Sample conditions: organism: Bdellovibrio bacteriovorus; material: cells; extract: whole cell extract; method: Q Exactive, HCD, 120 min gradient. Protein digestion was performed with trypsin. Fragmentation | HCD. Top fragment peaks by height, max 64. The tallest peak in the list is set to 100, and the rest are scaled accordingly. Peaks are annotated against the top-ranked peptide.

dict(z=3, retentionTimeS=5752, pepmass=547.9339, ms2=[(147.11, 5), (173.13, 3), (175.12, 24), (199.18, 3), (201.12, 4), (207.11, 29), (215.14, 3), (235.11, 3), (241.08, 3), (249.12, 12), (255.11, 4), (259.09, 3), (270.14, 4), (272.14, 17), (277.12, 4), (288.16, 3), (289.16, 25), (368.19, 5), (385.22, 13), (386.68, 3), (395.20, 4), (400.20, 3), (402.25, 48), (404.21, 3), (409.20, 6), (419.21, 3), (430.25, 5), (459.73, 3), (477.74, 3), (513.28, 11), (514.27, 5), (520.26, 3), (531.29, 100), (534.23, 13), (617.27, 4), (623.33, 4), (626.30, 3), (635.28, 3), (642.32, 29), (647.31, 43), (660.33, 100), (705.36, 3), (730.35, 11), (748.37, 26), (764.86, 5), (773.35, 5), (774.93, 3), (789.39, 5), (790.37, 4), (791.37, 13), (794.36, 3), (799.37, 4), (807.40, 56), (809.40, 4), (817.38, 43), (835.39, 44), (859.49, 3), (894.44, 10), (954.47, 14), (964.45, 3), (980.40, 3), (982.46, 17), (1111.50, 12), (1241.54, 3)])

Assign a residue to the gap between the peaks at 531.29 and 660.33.
Gap of 129.04 observed, consistent with residue mass 129.04 for glutamate (E).

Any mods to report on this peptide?
None.

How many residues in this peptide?
Number of residues: 13.

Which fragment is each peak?
175.12 is y1; 289.16 is y2; 402.25 is y3; 531.29 is y4; 660.33 is y5; 807.40 is y6; 404.21 is y6^2+; 764.86 is y12^2+; 385.22 is b3; 647.31 is b5; 748.37 is b6; 835.39 is b7; 982.46 is b8; 1111.50 is b9; 272.14 is y2-NH3; 513.28 is y4-H2O; 642.32 is y5-H2O; 789.39 is y6-H2O; 790.37 is y6-NH3; 395.20 is y6-H2O^2+; 368.19 is b3-NH3; 730.35 is b6-H2O; 817.38 is b7-H2O; 409.20 is b7-H2O^2+; 964.45 is b8-H2O; 201.12 is a2; 954.47 is a8; 207.11 is internal SF-CO; 235.11 is internal SF; 241.08 is internal EE-H2O; 249.12 is internal FE-CO; 259.09 is internal EE; 277.12 is internal FE; 419.21 is internal DRF; 534.23 is internal DRFD

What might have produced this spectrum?
LDRFDTSFEELNR (99%)

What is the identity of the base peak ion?
The peak at m/z 660.33 is the ion y5, which here means the last 5 residues (EELNR), charge 1+.

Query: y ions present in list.
y1, y2, y3, y4, y5, y6 and y12.

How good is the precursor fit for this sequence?
Calculation gives m/z 547.9338, hence an error of +0.3 ppm.

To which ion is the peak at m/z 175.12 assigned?
m/z 175.12 is labelled y1, which refers to the last residue (R), charge 1+.